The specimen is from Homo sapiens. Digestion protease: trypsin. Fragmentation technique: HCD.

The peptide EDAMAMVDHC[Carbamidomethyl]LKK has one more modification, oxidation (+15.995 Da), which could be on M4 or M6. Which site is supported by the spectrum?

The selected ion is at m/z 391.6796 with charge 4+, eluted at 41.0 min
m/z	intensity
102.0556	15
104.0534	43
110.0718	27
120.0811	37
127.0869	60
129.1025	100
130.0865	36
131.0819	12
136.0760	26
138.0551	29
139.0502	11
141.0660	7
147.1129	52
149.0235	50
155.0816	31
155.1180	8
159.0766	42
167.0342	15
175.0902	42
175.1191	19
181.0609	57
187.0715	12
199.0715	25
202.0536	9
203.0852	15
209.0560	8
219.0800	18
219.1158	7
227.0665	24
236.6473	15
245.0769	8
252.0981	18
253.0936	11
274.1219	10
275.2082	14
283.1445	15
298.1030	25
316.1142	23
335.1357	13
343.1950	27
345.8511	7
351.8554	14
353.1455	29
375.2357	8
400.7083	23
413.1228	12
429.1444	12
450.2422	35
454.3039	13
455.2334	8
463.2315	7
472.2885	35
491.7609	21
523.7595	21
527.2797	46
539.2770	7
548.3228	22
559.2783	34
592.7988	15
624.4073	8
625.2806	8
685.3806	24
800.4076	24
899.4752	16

M6, not M4, is consistent with y8^2+ at 523.7595 and y9^2+ at 559.2783. The modified residue is M6: EDAMAM[Oxidation]VDHC[Carbamidomethyl]LKK.

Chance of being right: 0.99
Fragment assignments: 102.0556: a1, 104.0534: imm(M), 110.0718: imm(H), 129.1025: y1-H2O, 130.0865: y1-NH3, 147.1129: y1, 227.0665: b2-H2O, 245.0769: b2, 274.1219: int AMA, 275.2082: y2, 298.1030: b3-H2O, 316.1142: b3, 343.1950: y5^2+, 400.7083: y6^2+, 413.1228: int DHC[Carbamidomethyl], 429.1444: b4-H2O, 450.2422: y7^2+, 491.7609: y8-CH4SO^2+, 523.7595: y8^2+, 527.2797: y9-CH4SO^2+, 539.2770: int HC[Carbamidomethyl]LK, 548.3228: y4, 559.2783: y9^2+, 685.3806: y5, 800.4076: y6, 899.4752: y7